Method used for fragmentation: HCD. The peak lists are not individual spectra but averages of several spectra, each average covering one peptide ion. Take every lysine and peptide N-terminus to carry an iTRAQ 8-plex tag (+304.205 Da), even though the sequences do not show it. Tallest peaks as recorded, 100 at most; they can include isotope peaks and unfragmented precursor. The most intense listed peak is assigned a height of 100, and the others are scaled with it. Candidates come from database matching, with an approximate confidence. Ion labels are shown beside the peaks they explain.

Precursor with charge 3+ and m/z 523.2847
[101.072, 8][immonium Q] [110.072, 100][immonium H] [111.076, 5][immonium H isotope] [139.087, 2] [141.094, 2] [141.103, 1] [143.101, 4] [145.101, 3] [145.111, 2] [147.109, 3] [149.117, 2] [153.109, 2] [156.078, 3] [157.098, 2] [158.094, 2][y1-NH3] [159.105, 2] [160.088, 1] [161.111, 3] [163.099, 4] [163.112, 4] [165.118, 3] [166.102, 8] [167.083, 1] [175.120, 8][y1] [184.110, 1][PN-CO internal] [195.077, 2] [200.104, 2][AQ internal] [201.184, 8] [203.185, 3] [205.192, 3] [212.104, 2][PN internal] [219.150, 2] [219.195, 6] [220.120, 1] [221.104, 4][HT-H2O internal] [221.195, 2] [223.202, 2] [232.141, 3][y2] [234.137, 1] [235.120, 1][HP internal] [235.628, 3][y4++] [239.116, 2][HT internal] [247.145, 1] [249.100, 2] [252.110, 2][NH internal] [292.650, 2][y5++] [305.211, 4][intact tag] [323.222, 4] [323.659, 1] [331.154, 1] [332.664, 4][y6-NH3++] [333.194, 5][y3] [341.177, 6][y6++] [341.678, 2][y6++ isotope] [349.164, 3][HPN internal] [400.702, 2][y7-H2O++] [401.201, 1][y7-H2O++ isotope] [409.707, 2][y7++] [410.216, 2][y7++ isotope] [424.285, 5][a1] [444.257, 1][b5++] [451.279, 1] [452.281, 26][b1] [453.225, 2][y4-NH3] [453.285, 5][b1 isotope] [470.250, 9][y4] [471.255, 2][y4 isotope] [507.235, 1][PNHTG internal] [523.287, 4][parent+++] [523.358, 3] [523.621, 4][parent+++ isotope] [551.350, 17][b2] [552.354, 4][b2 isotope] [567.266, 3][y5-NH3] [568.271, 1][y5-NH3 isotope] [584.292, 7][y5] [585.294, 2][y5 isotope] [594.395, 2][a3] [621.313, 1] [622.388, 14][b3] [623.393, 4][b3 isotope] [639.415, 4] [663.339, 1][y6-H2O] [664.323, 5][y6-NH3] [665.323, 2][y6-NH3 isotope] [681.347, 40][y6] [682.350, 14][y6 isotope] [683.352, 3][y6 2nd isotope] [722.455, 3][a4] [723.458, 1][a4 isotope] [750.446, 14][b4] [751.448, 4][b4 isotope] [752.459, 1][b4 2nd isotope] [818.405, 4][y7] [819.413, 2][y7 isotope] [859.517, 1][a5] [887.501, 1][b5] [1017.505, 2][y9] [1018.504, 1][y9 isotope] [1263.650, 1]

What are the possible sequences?
FVAQHPNHTGR
Est. probability: 99%
Other possibilities: nothing close

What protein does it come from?
Succinyl-diaminopimelate desuccinylase (dapE, P0AED7), residues 114 to 124.